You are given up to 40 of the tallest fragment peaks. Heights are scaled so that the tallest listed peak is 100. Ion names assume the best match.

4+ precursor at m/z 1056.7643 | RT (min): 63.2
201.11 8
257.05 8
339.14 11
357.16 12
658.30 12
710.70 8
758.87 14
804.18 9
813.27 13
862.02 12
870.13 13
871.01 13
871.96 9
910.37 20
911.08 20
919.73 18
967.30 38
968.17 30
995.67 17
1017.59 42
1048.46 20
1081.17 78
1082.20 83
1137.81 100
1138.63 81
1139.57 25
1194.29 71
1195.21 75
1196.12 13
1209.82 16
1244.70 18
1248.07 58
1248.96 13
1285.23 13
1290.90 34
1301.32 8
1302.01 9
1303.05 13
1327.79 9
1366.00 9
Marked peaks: 658.30 = y5, 710.70 = y11 2+, 1081.17 = y18 2+, 1137.81 = y19 2+, 758.87 = y19 3+, 1194.29 = y20 2+, 1301.32 = y22 2+, 911.08 = y23 3+, 357.16 = b3, 870.13 = b17 2+, 919.73 = b18 2+, 339.14 = b3-H2O, 201.11 = a2, 967.30 = y16 2+ or b19-H2O 2+, 1366.00 = y23 2+ or y37 3+
Putative peptide: EVQQGGPADKAGLENEDVIIEVNGENVQEEPYDRVVER, very likely
PTMs: none; Precursor error: +0.6 ppm; Backbone bonds with an ion: 9 of 37; Protein: Na(+)/H(+) exchange regulatory cofactor NHE-RF3 (Pdzk1, Q9JIL4); Taxon: Mus musculus; Neutral mass: 4223.028 Da

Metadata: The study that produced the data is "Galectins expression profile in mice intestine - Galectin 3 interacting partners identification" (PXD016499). Sample: Mus musculus. Sample details: strain: C57BL/6; material: jejunum enterocytes. Digestion: trypsin. Peptide fragmentation: HCD. MS2 resolution: low (0.5 m/z tolerance).